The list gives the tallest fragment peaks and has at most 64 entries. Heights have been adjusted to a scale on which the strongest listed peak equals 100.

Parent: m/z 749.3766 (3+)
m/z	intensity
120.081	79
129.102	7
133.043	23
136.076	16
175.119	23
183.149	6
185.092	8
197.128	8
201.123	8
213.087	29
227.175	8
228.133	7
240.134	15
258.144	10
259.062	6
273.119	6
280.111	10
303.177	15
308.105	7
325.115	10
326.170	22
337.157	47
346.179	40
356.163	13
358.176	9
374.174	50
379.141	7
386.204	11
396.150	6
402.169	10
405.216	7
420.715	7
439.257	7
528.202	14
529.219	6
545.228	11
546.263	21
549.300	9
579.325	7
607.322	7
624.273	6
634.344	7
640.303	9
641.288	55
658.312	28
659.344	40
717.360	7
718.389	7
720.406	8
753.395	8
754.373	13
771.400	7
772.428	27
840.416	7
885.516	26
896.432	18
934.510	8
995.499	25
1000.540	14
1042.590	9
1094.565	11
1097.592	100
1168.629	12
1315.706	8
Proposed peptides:
1) [Carbamidomethyl]-QSSANLLC[Carbamidomethyl]FAPDLIINEQR 0.55
Neutral mass: 2245.108 Da
Fragment matches: 175.12: y1 | 303.18: y2 | 546.26: y4 | 659.34: y5 | 772.43: y6 | 885.52: y7 | 1000.54: y8 | 1097.59: y9 | 549.30: y9^2 | 1168.63: y10 | 1315.71: y11 | 273.12: b2 | 545.23: b5 | 658.31: b6 | 771.40: b7 | 528.20: b5-NH3 | 640.30: b6-H2O | 641.29: b6-NH3 | 753.40: b7-H2O | 754.37: b7-NH3 | 185.09: int(PD-CO) | 213.09: int(PD) | 227.18: int(LL) | 228.13: int(NL) | 280.11: int(C[Carbamidomethyl]F-CO) | 308.11: int(C[Carbamidomethyl]F) | 326.17: int(PDL) | 379.14: int(C[Carbamidomethyl]FA) | 386.20: int(SANL) | 439.26: int(PDLI) | 120.08: imm. F | 133.04: imm. C(cam)

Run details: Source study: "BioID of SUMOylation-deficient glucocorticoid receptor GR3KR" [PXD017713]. Sample from Homo sapiens. The sample: strain: Flp-In 293 T-REx; material: cells; genotype: BirA*-GR3KR SUMOylation-deficient glucocorticoid receptor (K277,293,703R), tetracycline-inducible; treatment: dexamethasone; time: 6 h; extract: Strep-Tactin biotin pull-down. The protease here was trypsin. Tandem mass spectra were obtained on LTQ Orbitrap Elite by means of HCD fragmentation.